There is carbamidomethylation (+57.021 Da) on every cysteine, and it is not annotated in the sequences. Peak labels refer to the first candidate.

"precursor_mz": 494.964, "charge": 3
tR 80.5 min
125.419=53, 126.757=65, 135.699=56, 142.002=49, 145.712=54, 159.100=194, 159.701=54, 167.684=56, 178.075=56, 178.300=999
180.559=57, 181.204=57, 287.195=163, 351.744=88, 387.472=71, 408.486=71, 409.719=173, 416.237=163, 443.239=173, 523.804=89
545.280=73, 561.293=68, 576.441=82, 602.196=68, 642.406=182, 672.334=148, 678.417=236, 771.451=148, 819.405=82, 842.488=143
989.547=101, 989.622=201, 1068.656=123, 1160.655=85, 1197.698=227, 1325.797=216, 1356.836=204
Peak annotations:
159.100 z1
287.195 z2
416.237 z3
642.406 z5
678.417 z11++
443.239 c3
771.451 c6
842.488 c7
1068.656 c9
1197.698 c10
1325.797 c11
1356.836 z11+H
Putative peptide: [Gln->pyro-Glu]-QWKKISAIIEKR
Confidence: near certain
Modifications: cyclisation to pyroglutamate on the N-terminus
Formula: C69H115N19O17
Cleavages seen: 7 of 11
Organism: Homo sapiens

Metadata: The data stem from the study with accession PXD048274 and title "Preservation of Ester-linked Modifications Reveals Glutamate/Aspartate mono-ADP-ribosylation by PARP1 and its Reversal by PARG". Organism of origin: Homo sapiens. Conditions of this sample: strain: U2OS; material: cells; genotype: HPF1 knockout; treatment: hydrogen peroxide; dose: 2 mM; time: 10 min; extract: whole cell lysate, mono-ADP-ribose peptide enrichment. Digestion protease: trypsin. The measurements used Orbitrap Fusion Lumos as the mass spectrometer and ETD for fragmentation.